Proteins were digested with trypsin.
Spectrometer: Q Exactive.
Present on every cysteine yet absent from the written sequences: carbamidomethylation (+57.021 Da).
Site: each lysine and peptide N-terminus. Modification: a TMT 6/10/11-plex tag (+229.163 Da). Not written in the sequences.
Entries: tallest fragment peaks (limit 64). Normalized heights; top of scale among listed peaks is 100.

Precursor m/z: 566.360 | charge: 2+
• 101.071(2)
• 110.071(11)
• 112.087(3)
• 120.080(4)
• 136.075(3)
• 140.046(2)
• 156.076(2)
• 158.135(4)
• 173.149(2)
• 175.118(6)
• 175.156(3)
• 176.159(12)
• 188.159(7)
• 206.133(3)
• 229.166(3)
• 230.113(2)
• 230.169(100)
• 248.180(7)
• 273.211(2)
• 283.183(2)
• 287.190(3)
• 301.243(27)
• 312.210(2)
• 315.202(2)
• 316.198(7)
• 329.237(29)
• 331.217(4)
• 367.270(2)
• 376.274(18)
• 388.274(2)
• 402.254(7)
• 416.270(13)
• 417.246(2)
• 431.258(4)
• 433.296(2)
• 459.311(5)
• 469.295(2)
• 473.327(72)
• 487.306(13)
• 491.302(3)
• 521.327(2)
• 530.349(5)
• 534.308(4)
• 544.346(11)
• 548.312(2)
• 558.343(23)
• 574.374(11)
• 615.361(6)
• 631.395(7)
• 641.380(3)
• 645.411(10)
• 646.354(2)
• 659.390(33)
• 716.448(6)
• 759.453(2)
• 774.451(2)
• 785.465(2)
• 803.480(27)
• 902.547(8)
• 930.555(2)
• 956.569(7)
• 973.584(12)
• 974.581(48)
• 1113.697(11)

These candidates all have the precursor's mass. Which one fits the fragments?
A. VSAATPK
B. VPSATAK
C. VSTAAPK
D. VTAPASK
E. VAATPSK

A, which is VSAATPK. The b and y ion matches total 11 for A, 3 for B, 7 for C, 5 for D and 3 for E.

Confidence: firm
Fragment assignments:
230.113 int. SAA
230.169 cleaved tag
301.243 a1+
329.237 b1+
376.274 y1+
388.274 a2+
416.270 b2+
459.311 a3+
469.295 b3-H2O+
473.327 y2+
487.306 b3+
530.349 a4+
558.343 b4+
574.374 y3+
631.395 a5+
641.380 b5-H2O+
645.411 y4+
659.390 b5+
716.448 y5+
785.465 y6-H2O+
803.480 y6+